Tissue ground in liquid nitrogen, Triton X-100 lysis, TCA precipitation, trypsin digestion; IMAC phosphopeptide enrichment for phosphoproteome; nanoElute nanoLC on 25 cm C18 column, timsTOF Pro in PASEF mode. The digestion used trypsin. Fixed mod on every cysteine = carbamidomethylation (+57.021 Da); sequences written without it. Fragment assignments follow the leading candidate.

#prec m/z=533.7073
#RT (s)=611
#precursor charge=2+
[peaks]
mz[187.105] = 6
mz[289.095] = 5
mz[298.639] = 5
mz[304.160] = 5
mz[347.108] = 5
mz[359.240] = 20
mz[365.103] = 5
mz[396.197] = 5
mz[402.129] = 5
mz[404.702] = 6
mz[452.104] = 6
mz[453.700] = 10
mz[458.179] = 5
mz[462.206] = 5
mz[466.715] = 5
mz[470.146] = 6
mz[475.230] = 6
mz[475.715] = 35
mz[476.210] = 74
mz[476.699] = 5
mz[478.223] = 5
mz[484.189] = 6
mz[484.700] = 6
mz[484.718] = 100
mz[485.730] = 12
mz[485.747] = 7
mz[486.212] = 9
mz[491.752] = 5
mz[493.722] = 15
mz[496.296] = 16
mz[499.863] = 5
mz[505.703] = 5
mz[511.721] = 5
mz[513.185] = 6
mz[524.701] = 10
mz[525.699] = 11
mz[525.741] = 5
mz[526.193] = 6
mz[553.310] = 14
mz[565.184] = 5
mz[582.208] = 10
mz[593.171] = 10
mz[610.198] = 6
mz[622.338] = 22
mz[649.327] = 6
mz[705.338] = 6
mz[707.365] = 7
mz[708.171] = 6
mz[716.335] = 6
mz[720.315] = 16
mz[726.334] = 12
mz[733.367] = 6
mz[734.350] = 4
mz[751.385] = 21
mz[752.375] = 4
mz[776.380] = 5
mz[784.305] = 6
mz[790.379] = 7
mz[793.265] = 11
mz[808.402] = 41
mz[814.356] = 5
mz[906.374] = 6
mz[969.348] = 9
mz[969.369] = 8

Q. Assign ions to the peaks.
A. 347.108 [b(3)]; 359.240 [y(3)]; 402.129 [b(7)-H2O++]; 404.702 [y(8)-H3PO4++]; 453.700 [y(8)++]; 484.718 [precursor-H3PO4++]; 496.296 [y(4)]; 524.701 [precursor-H2O++]; 553.310 [y(5)]; 610.198 [b(6)-H3PO4]; 622.338 [y(6)-H3PO4]; 708.171 [b(6)]; 720.315 [y(6)]; 751.385 [y(7)-H3PO4]; 808.402 [y(8)-H3PO4]; 906.374 [y(8)]

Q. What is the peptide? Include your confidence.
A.
#1 CGES[Phospho]GHLAR	0.99

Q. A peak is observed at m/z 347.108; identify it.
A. It is b(3) at m/z 347.108: the first 3 residues (CGE), charge 1+.

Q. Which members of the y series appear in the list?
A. y3, y4, y5, y6 and y8.

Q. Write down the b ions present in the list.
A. b3 and b6.

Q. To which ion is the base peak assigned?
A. mz=484.718; ion=precursor-H3PO4++; description=the whole peptide after loss of phosphoric acid